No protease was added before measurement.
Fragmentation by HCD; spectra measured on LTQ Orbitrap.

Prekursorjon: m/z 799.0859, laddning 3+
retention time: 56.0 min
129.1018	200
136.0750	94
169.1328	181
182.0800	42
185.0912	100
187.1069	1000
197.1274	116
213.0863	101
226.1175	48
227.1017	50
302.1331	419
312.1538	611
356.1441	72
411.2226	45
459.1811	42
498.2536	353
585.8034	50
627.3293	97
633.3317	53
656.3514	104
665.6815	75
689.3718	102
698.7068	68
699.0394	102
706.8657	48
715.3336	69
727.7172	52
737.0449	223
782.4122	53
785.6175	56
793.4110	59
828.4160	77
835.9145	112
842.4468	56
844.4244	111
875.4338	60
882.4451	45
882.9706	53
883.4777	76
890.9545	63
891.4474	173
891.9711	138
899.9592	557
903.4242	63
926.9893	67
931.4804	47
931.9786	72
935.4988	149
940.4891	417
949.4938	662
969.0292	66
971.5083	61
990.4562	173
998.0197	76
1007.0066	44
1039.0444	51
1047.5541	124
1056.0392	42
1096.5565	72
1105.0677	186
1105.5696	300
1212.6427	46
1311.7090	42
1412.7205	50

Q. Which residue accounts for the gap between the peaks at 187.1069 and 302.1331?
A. Observed difference: 115.0262. Matching residue: aspartate (D). Residue mass: 115.0269.

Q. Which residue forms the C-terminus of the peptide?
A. Alanine, symbol A.

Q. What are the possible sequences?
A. DGTGQKQIWRIEGSNKVPVDPA
Estimated confidence: 0.99

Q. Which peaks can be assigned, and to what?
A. {"187.1069": "y2 +PA", "302.1331": "y3 +D", "498.2536": "y5 +PV", "969.0292": "y17^2", "459.1811": "b5", "715.3336": "b7 +KQ", "828.4160": "b8 +I", "585.8034": "b10^2 +WR", "1412.7205": "b12 +IE", "706.8657": "b12^2", "835.9145": "b15^2 +GSN", "899.9592": "b16^2 +K", "949.4938": "b17^2 +V", "998.0197": "b18^2 +P", "1047.5541": "b19^2 +V", "1105.0677": "b20^2 +D", "890.9545": "b16-H2O^2", "891.4474": "b16-NH3^2", "940.4891": "b17-H2O^2", "1039.0444": "b19-NH3^2", "1096.5565": "b20-NH3^2", "793.4110": "parent-NH3^3", "169.1328": "int VP-CO", "185.0912": "int DP-CO", "197.1274": "int VP", "213.0863": "int DP", "312.1538": "int PVD", "411.2226": "int VPVD", "1105.5696": "b20^2+i"}

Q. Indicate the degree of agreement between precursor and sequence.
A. +2.8 ppm, based on a calculated m/z of 799.0837.